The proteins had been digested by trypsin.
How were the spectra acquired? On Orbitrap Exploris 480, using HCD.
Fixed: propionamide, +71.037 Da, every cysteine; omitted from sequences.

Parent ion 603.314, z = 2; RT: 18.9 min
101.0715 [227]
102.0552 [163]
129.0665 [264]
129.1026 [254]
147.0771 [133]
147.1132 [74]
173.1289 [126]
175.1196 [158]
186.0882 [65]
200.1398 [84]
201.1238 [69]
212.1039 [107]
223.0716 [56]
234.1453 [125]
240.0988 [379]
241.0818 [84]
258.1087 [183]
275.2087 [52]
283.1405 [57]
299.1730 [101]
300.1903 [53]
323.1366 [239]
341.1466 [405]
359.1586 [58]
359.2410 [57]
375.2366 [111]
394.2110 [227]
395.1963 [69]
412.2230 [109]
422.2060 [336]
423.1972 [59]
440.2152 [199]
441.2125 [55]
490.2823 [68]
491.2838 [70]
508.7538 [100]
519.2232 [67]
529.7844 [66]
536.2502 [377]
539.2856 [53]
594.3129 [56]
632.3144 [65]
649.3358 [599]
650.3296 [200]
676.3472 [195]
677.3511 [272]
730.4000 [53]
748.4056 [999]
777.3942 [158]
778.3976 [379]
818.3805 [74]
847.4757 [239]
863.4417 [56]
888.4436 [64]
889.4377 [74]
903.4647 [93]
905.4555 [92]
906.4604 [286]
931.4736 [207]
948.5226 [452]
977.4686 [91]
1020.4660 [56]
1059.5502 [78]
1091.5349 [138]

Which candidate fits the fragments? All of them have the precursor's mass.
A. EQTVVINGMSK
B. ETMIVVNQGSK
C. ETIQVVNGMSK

A
Matched b and y ion counts: 10 for A, 2 for B and 4 for C.

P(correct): 0.99
Marked peaks: 147.1132 [y1 +K], 234.1453 [y2 +S], 422.2060 [y4 +GM], 536.2502 [y5 +N], 649.3358 [y6 +I], 748.4056 [y7 +V], 847.4757 [y8 +V], 948.5226 [y9 +T], 258.1087 [b2 +EQ], 359.1586 [b3 +T], 129.1026 [y1-H2O], 519.2232 [y5-NH3], 632.3144 [y6-NH3], 730.4000 [y7-H2O], 1059.5502 [y10-NH3], 529.7844 [y10-H2O^2], 240.0988 [b2-H2O], 241.0818 [b2-NH3], 341.1466 [b3-H2O], 440.2152 [b4-H2O], 539.2856 [b5-H2O], 102.0552 [a1], 594.3129 [p-H2O^2], 173.1289 [internal TV-CO], 201.1238 [internal TV], 300.1903 [internal TVV], 101.0715 [Imm-Q]
Probable second peptide in the scan: LGQQTGEMALR, charge 2, m/z 602.31; its peaks: 175.1196 [y1], 299.1730 [b3], 359.2410 [y3], 490.2823 [y4], 676.3472 [y6], 777.3942 [y7], 905.4555 [y8]